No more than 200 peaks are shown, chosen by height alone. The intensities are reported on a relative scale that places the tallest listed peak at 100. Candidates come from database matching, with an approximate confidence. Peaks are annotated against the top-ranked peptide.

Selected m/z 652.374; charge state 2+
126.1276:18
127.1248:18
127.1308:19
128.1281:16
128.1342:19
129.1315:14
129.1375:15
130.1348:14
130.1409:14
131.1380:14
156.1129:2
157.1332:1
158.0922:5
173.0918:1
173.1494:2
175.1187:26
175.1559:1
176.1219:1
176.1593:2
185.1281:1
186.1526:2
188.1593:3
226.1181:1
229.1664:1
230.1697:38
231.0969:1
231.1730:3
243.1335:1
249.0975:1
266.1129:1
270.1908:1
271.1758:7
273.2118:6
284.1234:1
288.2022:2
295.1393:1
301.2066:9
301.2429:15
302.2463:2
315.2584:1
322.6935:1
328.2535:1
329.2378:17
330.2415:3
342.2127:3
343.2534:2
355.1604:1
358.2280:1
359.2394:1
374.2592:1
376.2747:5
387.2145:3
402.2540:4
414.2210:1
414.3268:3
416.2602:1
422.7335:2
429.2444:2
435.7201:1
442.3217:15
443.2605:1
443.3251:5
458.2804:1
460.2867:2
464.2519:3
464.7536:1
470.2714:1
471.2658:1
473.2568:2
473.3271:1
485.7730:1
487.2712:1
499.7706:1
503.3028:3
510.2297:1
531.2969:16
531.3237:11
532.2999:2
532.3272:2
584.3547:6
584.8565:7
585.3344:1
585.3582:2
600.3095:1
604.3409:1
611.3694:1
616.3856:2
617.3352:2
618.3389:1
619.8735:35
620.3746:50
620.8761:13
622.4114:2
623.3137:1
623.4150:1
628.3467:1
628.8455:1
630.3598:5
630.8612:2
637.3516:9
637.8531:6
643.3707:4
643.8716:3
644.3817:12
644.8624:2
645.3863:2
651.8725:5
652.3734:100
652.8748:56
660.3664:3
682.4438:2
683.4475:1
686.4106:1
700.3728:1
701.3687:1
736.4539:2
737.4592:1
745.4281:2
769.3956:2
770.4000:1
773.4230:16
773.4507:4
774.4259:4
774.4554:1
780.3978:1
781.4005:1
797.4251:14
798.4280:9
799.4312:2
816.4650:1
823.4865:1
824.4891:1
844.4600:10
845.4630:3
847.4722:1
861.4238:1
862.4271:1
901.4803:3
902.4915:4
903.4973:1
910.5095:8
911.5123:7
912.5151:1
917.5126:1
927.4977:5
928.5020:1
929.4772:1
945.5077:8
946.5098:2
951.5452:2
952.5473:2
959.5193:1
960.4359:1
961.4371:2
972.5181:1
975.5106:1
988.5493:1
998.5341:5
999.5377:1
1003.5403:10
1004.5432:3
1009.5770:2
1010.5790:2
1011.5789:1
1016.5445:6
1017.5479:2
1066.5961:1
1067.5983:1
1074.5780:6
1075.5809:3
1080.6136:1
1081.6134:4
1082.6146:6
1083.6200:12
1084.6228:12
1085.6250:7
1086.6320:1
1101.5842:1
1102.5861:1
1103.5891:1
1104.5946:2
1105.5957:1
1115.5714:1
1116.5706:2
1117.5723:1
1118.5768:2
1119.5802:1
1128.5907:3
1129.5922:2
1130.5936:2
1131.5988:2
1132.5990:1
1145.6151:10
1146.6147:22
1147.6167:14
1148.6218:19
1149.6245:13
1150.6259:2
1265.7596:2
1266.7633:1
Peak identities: 175.12: y1 +R, 288.20: y2 +L, 359.24: y3 +A, 460.29: y4 +T, 531.32: y5 +A, 660.37: y6 +E, 773.45: y7 +I, 902.49: y8 +E, 1003.54: y9 +T, 301.21: b1 +[TMT6plex]-A, 402.25: b2 +T, 531.30: b3 +E, 644.38: b4 +I, 773.42: b5 +E, 844.46: b6 +A, 945.51: b7 +T, 1016.54: b8 +A, 158.09: y1-NH3, 270.19: y2-H2O, 271.18: y2-NH3, 342.21: y3-NH3, 443.26: y4-NH3, 927.50: b7-H2O, 998.53: b8-H2O, 273.21: a1, 374.26: a2, 503.30: a3, 616.39: a4, 745.43: a5, 816.47: a6, 917.51: a7, 988.55: a8, 643.37: prec-H2O^2, 652.37: prec^2, 230.17: intact tag, 126.13: reporter ion, 127.12: reporter ion, 127.13: reporter ion, 128.13: reporter ion, 128.13: reporter ion, 129.13: reporter ion, 129.14: reporter ion, 130.13: reporter ion, 130.14: reporter ion, 131.14: reporter ion, 176.12: y1 isotope, 231.17: intact tag isotope, 532.30: b3 isotope, 532.33: y5 isotope, 643.87: prec-H2O^2 isotope, 645.39: b4 isotope, 652.87: prec^2 isotope, 774.43: b5 isotope, 774.46: y7 isotope, 845.46: b6 isotope, 903.50: y8 isotope, 928.50: b7-H2O isotope, 946.51: b7 isotope, 999.54: b8-H2O isotope, 1004.54: y9 isotope, 1017.55: b8 isotope
Proposed peptide: [TMT6plex]-ATEIEATALR
Est. probability: 99%
Modified residues: a TMT 6/10/11-plex tag on the N-terminus | Chemical formula: C53[13C]4H99N14[15N]O19 | Calculated monoisotopic mass: 1302.7346 Da | Share of listed intensity explained: 53% | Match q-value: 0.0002 | Residues the ladder does not order: none

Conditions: The sample was obtained from Drosophila melanogaster. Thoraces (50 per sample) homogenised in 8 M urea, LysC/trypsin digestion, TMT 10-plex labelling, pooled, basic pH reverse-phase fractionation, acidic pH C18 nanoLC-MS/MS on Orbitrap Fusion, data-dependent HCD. Recorded for this sample: run type: fraction series; strain: w1118; material: thorax (skeletal muscle), male; mixed conditions: age 1 week and 8 weeks; fraction: 5. Enzyme used for proteolysis: trypsin. Precursors were fragmented using HCD; instrument: Orbitrap Fusion.